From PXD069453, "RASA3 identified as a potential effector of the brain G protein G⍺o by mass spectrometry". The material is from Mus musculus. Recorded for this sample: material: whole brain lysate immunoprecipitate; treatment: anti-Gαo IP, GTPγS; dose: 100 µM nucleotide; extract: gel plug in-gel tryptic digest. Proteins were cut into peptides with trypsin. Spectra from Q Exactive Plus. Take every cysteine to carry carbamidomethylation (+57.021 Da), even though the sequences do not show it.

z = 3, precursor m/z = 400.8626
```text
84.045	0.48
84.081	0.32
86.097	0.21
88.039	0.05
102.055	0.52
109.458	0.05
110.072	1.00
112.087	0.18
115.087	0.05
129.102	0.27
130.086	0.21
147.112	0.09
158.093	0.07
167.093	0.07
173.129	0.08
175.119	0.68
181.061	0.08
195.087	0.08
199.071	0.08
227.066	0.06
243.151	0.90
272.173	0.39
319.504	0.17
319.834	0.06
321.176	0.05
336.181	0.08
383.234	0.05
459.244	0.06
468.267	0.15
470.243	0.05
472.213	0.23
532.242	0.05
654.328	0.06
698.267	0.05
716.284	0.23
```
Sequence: EDERGEGRPR (confidence 90%)
Chemical formula: C46H77N19O19
Calculated mass: 1199.5643 Da
Share of listed intensity explained: 59%
Cleavages seen: 5 of 9
Source protein: Calmodulin-regulated spectrin-associated protein 1 (Camsap1, A2AHC3)
Protein positions: 609-618
Protein's organism: Mus musculus
Neutral mass: 1199.566 Da
What each peak is:
```text
84.045	0.48 <imm. E-H2O>
84.081	0.32 <none>
86.097	0.21 <none>
88.039	0.05 <imm. D>
102.055	0.52 <a_1>
109.458	0.05 <none>
110.072	1.00 <none>
112.087	0.18 <imm. R-NH3>
115.087	0.05 <none>
129.102	0.27 <none>
130.086	0.21 <none>
147.112	0.09 <none>
158.093	0.07 <y_1-NH3>
167.093	0.07 <none>
173.129	0.08 <none>
175.119	0.68 <y_1>
181.061	0.08 <none>
195.087	0.08 <none>
199.071	0.08 <none>
227.066	0.06 <b_2-H2O>
243.151	0.90 <y_4++>
272.173	0.39 <y_2>
319.504	0.17 <y_8+++>
319.834	0.06 <none>
321.176	0.05 <none>
336.181	0.08 <y_6++>
383.234	0.05 <none>
459.244	0.06 <none>
468.267	0.15 <y_4-NH3>
470.243	0.05 <y_8-NH3++>
472.213	0.23 <int ERGE>
532.242	0.05 <none>
654.328	0.06 <y_6-NH3>
698.267	0.05 <none>
716.284	0.23 <b_6>
```